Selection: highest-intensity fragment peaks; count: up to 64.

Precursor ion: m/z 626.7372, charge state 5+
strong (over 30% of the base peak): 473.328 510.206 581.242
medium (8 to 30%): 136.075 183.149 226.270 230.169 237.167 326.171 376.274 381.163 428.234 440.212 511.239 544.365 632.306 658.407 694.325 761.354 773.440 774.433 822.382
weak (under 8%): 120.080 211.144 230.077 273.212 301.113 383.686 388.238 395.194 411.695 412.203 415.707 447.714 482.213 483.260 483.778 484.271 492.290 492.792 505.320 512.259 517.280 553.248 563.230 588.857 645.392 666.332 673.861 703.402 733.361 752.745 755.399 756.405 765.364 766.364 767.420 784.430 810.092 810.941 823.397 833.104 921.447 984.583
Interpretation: (tmt)-GTEDELDK(tmt)YSEDLK(tmt)DAQEK(tmt)
Confidence: 99%
Precursor error: -1.3 ppm
Intensity explained: 21%
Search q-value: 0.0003
From protein: Isoform 2 of Tropomyosin alpha-4 chain (TPM4, P67936-2)
Taxon: Homo sapiens
Measured neutral mass: 3128.650 Da
Order taken from the database: G1-T2, D7-K8, E11-D12, K14-A16
Identified fragments: 136.075 = imm. Y, 230.169 = whole tag, 376.274 = y(1), 388.238 = b(2), 505.320 = y(2), 517.280 = b(3), 588.857 = y(6)++, 632.306 = b(4), 645.392 = y(7)++, 673.861 = b(8)++, 752.745 = y(13)+++, 755.399 = b(9)++, 761.354 = b(5), 767.420 = y(9)++, 810.941 = y(10)++, 833.104 = b(16)+++

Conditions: The analysed material came from Homo sapiens. For digestion, trypsin was used. The measurements used Orbitrap Fusion as the mass spectrometer and HCD for fragmentation.